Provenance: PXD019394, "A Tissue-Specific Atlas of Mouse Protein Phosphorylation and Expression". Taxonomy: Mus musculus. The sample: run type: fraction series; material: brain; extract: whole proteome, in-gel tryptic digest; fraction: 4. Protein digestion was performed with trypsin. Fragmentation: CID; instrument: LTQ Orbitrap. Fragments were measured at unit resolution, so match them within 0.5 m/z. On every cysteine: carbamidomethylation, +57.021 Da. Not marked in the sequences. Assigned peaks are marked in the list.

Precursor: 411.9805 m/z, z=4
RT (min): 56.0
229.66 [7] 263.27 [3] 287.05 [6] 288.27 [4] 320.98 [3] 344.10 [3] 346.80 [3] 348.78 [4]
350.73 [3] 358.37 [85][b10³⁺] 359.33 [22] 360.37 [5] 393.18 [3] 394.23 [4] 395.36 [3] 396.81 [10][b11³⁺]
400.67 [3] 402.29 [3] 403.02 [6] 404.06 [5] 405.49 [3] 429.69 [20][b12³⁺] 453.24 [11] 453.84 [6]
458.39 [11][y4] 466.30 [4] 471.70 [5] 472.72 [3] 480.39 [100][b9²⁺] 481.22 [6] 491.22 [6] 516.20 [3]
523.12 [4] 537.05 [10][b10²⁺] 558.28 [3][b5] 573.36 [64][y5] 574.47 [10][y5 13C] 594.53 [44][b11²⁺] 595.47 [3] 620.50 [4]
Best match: HGHLIAAQMLDVAIR
Posterior probability: 99%
PTMs: none | Calculated monoisotopic mass: 1643.8930 Da | Precursor mass error: -0.1 ppm | Backbone bonds with an ion: 5 of 14 | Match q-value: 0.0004 | Species: Mus musculus